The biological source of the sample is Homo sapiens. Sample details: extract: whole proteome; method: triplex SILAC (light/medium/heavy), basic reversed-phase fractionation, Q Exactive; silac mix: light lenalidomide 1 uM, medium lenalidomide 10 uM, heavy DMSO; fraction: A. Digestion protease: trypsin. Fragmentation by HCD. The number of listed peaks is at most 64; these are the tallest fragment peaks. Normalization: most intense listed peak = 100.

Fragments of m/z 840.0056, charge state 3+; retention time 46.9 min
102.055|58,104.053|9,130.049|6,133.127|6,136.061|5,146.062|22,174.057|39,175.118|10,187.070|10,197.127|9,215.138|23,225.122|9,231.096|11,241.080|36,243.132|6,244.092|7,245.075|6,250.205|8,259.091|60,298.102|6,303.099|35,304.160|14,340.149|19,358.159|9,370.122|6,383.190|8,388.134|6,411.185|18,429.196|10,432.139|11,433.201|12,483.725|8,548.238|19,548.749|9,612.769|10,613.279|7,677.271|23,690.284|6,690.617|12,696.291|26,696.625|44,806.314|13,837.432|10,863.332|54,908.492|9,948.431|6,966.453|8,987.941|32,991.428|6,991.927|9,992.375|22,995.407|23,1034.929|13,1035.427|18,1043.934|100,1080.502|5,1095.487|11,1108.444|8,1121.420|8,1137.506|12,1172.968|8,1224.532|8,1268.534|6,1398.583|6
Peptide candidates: {"(+42.01)-MEEPPVREEEEEEGEEDEER": "99%"}
Modified residues: acetylation on the N-terminus
Chemical formula: C100H152N26O48S
Taxon: Homo sapiens
Order not fixed by the main ion series: P5-E10, E16-D17
Fragment ions: E immonium 102.055; M immonium 104.053; a1 146.062; b1 174.057; y1 175.118; int EG 187.070; int PV 197.127; int EE-CO 231.096; int EE-H2O 241.080; int ED 245.075; int EE 259.091; b2 303.099; y2 304.160; int EEE-H2O 370.122; int EEE 388.134; b3 432.139; y3 433.201; y5 677.271; b11-H2O^2+ 690.284; y17^3+ 696.291; y17^3+ isotope 696.625; y6 806.314; y7 863.332; y8 992.375; y16^2+ 995.407; y17-H2O^2+ 1034.929; y17-NH3^2+ 1035.427; y17^2+ 1043.934; y18^2+ 1108.444; y9 1121.420; y19^2+ 1172.968; b10 1268.534